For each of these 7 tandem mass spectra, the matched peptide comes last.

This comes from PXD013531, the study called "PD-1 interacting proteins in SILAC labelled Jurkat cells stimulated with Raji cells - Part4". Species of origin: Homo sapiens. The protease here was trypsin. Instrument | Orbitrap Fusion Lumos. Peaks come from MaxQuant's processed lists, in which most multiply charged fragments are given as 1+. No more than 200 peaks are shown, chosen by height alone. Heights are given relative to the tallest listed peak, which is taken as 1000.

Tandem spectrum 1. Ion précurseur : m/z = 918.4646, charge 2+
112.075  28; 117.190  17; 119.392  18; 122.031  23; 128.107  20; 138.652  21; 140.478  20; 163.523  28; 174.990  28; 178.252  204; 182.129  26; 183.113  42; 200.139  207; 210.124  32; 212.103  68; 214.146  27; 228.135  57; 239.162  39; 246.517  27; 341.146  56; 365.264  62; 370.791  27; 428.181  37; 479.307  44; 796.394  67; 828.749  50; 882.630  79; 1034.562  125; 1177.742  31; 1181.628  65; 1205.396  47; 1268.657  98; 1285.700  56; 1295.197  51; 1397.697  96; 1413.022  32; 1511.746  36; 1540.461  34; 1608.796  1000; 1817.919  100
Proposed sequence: QVPNESFFNFFNPLK(+8.01) (0.99)
Mods: a heavy SILAC label on K15
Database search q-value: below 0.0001
What each peak is: a2 200.139 | b2-H2O 210.124 | internal PN 212.103 | b2 228.135 | internal PNE 341.146 | y3 365.264 | internal PNES 428.181 | y4 479.307 | y13-NH3^2 796.394 | y8 1034.562 | y9 1181.628 | y10 1268.657 | y11 1397.697 | y12 1511.746 | y13 1608.796

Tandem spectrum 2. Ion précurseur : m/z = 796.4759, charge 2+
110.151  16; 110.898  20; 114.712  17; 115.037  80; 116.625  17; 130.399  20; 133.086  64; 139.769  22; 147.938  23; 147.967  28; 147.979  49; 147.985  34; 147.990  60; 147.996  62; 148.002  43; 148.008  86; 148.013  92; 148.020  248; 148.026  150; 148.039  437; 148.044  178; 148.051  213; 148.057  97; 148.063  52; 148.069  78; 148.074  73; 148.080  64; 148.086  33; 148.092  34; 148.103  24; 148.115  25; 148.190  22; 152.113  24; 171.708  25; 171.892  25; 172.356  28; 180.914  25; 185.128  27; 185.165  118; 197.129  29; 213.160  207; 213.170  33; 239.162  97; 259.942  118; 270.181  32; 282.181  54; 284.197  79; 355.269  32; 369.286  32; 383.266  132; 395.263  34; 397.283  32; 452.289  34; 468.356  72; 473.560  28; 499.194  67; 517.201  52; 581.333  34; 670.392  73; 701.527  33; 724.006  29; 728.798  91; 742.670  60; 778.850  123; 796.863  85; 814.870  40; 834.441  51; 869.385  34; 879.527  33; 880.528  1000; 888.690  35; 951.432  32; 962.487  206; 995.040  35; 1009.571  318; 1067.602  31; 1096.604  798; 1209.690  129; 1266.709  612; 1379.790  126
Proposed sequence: VLLGLSEPIFQLPR(+10.01) (0.99)
Mods: a heavy SILAC label on R14
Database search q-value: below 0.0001
What each peak is: y1 185.128 | a2 185.165 | b2 213.160 | y2 282.181 | internal LLG 284.197 | a4 355.269 | b4 383.266 | y3 395.263 | internal LLGL 397.283 | y5 670.392 | y7 880.528 | y8 1009.571 | y9 1096.604 | y10 1209.690 | y11 1266.709 | y12 1379.790

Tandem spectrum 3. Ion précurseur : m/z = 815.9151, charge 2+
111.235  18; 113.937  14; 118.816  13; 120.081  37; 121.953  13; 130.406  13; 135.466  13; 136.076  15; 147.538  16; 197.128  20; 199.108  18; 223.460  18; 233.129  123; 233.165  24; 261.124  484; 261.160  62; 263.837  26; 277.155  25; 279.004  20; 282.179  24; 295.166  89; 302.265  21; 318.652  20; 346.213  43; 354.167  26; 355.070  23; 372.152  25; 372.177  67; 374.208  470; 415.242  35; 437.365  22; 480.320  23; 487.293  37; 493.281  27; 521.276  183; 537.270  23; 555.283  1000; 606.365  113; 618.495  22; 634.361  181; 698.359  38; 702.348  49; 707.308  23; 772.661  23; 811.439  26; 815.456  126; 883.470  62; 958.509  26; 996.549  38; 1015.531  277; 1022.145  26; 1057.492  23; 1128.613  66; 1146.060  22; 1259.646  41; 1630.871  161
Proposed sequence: ELEMIGFIENNVSK(+8.01) (0.90)
Mods: a heavy SILAC label on K14
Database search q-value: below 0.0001
What each peak is: immonium F 120.081 | b3-H2O 354.167 | b3 372.177 | y6 698.359 | y7 811.439 | y8 958.509 | y9 1015.531 | y10 1128.613 | y11 1259.646

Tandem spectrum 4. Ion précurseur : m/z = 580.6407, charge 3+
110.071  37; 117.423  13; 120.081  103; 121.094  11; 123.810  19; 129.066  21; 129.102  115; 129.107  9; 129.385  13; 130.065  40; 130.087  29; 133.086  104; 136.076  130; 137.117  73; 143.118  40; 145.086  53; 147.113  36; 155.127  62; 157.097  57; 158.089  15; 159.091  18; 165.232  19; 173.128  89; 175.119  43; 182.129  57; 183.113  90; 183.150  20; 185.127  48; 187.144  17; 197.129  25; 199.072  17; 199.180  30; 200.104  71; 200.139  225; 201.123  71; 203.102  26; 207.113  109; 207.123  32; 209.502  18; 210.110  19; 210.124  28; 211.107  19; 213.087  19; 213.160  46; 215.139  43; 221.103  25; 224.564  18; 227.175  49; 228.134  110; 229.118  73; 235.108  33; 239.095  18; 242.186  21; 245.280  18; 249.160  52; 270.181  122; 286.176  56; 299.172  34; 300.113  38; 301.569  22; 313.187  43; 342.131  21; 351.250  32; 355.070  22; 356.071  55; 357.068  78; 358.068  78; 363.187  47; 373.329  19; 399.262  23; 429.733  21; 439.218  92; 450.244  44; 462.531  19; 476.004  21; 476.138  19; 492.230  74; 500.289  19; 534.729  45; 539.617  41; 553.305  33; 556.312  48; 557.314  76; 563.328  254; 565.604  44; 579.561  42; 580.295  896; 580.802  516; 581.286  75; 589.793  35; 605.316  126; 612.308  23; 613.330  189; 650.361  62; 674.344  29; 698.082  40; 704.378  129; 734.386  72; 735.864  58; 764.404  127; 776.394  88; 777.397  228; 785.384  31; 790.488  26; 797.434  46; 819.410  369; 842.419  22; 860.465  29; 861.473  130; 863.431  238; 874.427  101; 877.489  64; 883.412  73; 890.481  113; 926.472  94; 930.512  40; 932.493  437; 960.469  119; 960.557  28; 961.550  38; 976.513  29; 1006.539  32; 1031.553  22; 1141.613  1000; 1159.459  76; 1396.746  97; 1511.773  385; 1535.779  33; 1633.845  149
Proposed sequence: R(+10.01)GYIAYELNSLQHR(+10.01) (0.98)
Mods: a heavy SILAC label on R1 and a heavy SILAC label on R14
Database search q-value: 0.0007
What each peak is: immonium H 110.071 | immonium Y 136.076 | y1 185.127 | b2-NH3 207.113 | y3 450.244 | b4 500.289 | y4 563.328 | y10-NH3^2 612.308 | y5 650.361 | b6 734.386 | y6 764.404 | y7-NH3 860.465 | b7 863.431 | y7 877.489 | b8 976.513 | y8 1006.539

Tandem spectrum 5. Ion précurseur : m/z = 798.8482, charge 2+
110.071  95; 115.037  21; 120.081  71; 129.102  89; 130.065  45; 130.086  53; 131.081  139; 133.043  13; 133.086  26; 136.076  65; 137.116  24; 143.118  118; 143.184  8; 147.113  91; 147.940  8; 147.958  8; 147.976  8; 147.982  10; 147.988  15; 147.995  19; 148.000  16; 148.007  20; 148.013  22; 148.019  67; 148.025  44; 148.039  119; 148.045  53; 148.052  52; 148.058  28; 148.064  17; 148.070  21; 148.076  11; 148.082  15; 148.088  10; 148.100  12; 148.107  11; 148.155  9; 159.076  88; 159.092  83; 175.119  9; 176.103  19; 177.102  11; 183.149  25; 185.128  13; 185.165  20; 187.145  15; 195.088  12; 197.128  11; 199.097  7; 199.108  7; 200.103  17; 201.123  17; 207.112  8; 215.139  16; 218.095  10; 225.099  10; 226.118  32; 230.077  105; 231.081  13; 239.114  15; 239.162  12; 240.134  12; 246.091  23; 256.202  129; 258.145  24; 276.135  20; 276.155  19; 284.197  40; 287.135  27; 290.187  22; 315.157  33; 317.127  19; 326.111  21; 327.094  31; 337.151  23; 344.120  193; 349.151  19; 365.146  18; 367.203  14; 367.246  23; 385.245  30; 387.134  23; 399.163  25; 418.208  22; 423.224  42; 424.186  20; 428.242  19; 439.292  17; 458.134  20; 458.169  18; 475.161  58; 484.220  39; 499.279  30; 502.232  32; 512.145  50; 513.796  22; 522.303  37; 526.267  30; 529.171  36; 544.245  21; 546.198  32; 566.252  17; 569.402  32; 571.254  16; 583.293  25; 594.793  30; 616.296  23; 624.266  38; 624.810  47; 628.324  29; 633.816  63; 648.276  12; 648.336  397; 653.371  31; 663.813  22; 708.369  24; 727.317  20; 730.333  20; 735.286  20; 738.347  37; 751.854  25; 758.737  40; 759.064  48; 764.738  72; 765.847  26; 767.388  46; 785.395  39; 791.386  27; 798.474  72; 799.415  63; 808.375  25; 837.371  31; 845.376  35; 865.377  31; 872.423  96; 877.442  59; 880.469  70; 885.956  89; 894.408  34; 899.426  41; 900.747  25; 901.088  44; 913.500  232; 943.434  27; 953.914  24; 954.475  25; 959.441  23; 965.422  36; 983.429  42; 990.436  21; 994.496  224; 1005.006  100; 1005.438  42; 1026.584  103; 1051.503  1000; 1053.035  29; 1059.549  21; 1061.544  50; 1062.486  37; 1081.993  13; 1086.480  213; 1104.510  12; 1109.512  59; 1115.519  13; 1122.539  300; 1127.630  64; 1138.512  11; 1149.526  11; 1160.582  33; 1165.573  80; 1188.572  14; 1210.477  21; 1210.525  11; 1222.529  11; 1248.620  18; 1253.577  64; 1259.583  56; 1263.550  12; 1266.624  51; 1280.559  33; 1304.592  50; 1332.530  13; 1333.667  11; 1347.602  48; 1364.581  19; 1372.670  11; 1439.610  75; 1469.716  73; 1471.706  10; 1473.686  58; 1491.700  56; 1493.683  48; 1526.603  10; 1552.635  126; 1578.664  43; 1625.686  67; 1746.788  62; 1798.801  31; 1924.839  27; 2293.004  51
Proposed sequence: DNNMAPYYEALC(+57.02)K(+8.01) (0.99)
Mods: carbamidomethylation on C12 and a heavy SILAC label on K13
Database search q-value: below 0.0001
What each peak is: immonium C(cam) 133.043 | immonium Y 136.076 | y1-H2O 137.116 | b2 230.077 | b2+i 231.081 | y2 315.157 | internal NMA 317.127 | b3-H2O 326.111 | b3-NH3 327.094 | b3 344.120 | internal PYY 424.186 | y3 428.242 | b4-NH3 458.134 | b4 475.161 | y4 499.279 | b5-NH3 529.171 | b5 546.198 | internal PYYEA 624.266 | y5 628.324 | y6 791.386 | y8 1051.503 | y9 1122.539 | y10 1253.577

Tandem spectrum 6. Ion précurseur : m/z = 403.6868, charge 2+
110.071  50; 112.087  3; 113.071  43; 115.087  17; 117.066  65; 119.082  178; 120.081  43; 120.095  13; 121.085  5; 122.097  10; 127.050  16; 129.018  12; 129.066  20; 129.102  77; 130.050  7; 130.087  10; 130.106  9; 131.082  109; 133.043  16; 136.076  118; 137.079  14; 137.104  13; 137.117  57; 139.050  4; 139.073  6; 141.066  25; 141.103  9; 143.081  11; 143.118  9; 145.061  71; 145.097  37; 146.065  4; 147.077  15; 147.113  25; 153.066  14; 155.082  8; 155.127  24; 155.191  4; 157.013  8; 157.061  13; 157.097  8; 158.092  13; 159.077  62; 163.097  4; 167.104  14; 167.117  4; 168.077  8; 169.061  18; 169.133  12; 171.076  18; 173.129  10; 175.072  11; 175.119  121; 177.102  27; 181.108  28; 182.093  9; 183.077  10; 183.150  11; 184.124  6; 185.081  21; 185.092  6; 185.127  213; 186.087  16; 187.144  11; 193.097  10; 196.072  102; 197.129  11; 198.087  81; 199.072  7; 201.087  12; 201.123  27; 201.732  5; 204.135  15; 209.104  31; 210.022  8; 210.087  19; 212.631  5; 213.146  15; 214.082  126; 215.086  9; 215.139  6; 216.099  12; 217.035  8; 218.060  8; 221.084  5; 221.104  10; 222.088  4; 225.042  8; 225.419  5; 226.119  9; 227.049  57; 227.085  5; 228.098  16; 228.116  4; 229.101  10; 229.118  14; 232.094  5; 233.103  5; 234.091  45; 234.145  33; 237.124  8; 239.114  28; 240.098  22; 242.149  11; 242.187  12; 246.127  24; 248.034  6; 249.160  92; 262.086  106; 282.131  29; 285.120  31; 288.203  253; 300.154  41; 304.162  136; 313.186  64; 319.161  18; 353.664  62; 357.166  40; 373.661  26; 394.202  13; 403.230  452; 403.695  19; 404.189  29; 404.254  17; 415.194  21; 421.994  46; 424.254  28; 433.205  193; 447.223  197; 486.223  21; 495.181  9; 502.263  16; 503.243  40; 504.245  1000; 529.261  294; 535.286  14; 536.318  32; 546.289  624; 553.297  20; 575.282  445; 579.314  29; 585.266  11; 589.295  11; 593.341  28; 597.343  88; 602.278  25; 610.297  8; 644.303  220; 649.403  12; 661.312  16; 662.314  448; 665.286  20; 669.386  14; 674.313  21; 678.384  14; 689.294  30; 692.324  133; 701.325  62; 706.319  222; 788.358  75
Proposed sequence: GSSAGFDR(+10.01) (0.99)
Mods: a heavy SILAC label on R8
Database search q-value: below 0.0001
What each peak is: a2 117.066 | immonium F 120.081 | immonium F+i 121.085 | b2-H2O 127.050 | b2 145.061 | b2+i 146.065 | y1-H2O 167.117 | y1 185.127 | internal SAG-H2O 198.087 | b3-H2O 214.082 | b3-H2O+i 215.086 | internal SAG 216.099 | b3 232.094 | b4-H2O 285.120 | y2 300.154 | y3 447.223 | y4 504.245 | y5 575.282 | y6-H2O 644.303 | y6 662.314

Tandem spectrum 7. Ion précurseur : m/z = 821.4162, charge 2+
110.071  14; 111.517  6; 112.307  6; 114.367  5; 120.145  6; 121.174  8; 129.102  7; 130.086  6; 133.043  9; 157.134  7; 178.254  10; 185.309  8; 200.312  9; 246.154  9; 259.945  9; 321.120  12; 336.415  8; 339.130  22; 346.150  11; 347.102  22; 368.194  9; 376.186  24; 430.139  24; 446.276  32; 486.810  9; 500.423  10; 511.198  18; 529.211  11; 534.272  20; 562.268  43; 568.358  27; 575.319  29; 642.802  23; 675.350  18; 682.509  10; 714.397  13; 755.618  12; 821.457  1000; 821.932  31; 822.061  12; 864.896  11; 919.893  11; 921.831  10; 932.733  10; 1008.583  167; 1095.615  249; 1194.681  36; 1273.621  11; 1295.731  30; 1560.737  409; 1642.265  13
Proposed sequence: EGC(+57.02)TVSPETISLNVK(+8.01) (0.90)
Mods: carbamidomethylation on C3 and a heavy SILAC label on K15
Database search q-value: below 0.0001
What each peak is: immonium C(cam) 133.043 | b3 347.102 | b4-H2O 430.139 | b5-H2O 529.211 | y5 568.358 | y9 1008.583 | y10 1095.615 | y11 1194.681 | y12 1295.731